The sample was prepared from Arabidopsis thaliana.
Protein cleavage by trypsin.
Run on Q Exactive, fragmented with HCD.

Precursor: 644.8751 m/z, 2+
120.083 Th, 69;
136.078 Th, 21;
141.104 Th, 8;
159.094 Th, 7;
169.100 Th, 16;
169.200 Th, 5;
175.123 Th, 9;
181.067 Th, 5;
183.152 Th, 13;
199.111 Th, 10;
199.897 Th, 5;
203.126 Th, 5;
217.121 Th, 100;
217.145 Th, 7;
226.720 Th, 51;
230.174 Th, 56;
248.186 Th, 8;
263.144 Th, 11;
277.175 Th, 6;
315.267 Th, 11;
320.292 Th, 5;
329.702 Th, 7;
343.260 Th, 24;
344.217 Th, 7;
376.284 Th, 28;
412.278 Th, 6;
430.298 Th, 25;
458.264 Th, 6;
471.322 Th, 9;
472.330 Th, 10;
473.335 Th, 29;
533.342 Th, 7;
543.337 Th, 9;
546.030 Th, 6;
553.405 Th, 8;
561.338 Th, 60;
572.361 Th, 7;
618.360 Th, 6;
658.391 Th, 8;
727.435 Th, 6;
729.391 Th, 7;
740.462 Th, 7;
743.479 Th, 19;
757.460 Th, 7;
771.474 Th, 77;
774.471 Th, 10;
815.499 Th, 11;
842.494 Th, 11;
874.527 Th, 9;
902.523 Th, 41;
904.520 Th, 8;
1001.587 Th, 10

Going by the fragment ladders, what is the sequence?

Precursor m/z 644.8751 at 2+ works out to 1287.736 Da neutral mass.

b series from the N-terminal end, starting value H+ (1.007):
b1 343.260: +342.253 = L/I with the terminal +229.16
b2 430.298: +87.038 = S
b3 561.338: +131.040 = M
b4 658.391: +97.053 = P
b5 771.474: +113.083 = L/I
b6 902.523: +131.049 = M
b7 1001.587: +99.064 = V
(MH+ - H2O) less the final b ion: 269.15 = an unread stretch

What the steps support is [+229.1629]-LSMPLMV[269.15]; they leave the rest open. L = Leu or Ile.

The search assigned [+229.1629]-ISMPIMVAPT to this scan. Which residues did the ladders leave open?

The gap of 269.15 is APT, calculated 269.138.
The peptide's calculated mass is 1287.713 Da.

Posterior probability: 99%
Annotation:
141.104	internal AP-CO
169.100	internal AP
199.111	y2-H2O
217.121	y2
230.174	whole tag
315.267	a1
343.260	b1
412.278	b2-H2O
430.298	b2
533.342	a3
561.338	b3
658.391	b4
743.479	a5
771.474	b5
874.527	a6
902.523	b6
1001.587	b7